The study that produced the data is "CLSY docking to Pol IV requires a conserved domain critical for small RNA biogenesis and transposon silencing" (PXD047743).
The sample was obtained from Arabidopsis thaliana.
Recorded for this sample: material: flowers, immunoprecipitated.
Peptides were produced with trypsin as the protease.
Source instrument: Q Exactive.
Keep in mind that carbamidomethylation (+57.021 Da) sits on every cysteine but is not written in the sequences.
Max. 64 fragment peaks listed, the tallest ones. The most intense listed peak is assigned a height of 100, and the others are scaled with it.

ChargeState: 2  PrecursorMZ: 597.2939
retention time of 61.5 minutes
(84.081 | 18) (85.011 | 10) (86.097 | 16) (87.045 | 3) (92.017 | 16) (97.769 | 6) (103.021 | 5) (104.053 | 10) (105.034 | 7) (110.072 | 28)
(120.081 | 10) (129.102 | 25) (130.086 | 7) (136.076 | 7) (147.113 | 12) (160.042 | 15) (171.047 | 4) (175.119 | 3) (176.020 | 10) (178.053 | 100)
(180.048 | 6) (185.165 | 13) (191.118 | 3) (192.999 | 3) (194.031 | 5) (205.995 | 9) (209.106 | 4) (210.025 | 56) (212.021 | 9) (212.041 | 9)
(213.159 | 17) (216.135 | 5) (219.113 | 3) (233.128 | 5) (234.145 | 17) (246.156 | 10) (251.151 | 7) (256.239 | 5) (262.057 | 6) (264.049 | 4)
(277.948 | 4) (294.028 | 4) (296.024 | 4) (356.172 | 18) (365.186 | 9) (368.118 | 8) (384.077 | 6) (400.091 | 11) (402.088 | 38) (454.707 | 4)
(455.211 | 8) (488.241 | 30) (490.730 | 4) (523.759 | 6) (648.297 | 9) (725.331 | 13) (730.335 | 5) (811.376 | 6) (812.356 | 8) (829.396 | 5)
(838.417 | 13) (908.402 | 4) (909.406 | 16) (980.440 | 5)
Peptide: FAHLCTVMSK
Probability: 0.99
Elemental formula: C52H84N14O14S2
Calculated mass: 1192.5733 Da
Share of listed intensity explained: 34%
Bond coverage: 8 of 9
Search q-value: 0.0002
Precursor neutral mass: 1192.573 Da
Residues whose order the peaks leave open: C5-T6
Explained peaks:
m/z 147.113: y1 +K
m/z 234.145: y2 +S
m/z 365.186: y3 +M
m/z 725.331: y6 +CTV
m/z 838.417: y7 +L
m/z 488.241: y8^2 +H
m/z 523.759: y9^2 +A
m/z 219.113: b2 +FA
m/z 356.172: b3 +H
m/z 730.335: b6 +LCT
m/z 829.396: b7 +V
m/z 129.102: y1-H2O
m/z 130.086: y1-NH3
m/z 216.135: y2-H2O
m/z 191.118: a2
m/z 84.081: imm K-NH3
m/z 86.097: imm L/I
m/z 104.053: imm M
m/z 110.072: imm H
m/z 120.081: imm F